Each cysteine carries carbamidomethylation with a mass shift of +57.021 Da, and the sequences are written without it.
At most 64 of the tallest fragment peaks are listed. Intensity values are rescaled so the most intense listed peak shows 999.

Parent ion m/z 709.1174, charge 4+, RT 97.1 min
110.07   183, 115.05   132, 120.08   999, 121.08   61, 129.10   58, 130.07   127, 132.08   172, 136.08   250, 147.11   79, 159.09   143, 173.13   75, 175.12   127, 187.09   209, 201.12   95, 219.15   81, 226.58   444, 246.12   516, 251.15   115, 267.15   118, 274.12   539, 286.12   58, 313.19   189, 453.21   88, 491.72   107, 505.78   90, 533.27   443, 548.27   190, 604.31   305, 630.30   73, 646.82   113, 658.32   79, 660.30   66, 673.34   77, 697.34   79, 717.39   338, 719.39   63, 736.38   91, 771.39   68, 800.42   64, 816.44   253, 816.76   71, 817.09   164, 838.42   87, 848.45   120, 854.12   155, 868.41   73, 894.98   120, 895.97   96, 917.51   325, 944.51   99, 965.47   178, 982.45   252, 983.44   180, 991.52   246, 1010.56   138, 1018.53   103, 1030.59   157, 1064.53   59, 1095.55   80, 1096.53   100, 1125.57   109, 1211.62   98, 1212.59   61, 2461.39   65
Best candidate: SWLSTSHFVLGFFLFVGHLW[Dioxidation]HAGR (0.35); alternatively none of these (0.65)
Observed mass: 2832.440 Da
Annotated peaks:
  110.07 imm(H)
  120.08 imm(F)
  159.09 imm(W)
  175.12 y1
  246.12 a2
  274.12 b2
  658.32 y5
  736.38 y12 2+
  771.39 y6
  838.42 y14 2+
  854.12 y22 3+
  894.98 y15 2+
  944.51 y16 2+
  965.47 y8
  1064.53 y9
  1211.62 y10

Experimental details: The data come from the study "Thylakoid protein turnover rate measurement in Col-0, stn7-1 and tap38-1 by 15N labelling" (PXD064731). Sample: Arabidopsis thaliana. Sample details: strain: Col-0; genotype: wild type; treatment: 15N metabolic labelling. Cleaved with trypsin. The instrument was Orbitrap Exploris 240, and the fragmentation method was HCD.